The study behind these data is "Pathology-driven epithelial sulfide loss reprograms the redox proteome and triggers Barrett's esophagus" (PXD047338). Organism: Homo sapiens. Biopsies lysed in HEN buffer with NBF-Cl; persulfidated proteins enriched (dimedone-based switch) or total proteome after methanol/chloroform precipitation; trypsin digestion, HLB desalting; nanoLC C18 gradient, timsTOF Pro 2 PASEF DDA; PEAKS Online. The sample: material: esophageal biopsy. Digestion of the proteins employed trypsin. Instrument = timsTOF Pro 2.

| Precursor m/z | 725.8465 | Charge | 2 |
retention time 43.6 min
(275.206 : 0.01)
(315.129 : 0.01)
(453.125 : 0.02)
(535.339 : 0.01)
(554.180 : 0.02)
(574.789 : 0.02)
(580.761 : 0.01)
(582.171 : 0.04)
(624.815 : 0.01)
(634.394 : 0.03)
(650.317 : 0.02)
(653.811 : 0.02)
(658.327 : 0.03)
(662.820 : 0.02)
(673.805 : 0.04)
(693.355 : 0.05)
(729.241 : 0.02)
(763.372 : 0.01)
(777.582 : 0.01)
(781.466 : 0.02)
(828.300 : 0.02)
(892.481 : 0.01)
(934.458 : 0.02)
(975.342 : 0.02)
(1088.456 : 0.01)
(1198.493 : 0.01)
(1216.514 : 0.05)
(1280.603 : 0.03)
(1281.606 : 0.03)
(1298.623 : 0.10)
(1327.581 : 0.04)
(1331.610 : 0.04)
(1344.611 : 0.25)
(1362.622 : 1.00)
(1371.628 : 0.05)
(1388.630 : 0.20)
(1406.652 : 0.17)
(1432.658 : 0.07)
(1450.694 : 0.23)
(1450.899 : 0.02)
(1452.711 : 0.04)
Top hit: TTAENEFVM(ox)LKK with an aluminium ion in place of three protons (+23.958 Da) (unlocalised)
Conf.: weak
Other candidates: none found
Measured neutral mass: 1449.678 Da
Marked peaks:
| m/z | ion |
|---|---|
| 275.206 | y2 |
| 580.761 | y9-17(2+) |
| 634.394 | y5 |
| 781.466 | y6 |
| 934.458 | y7 |
| 1331.610 | y11-18 |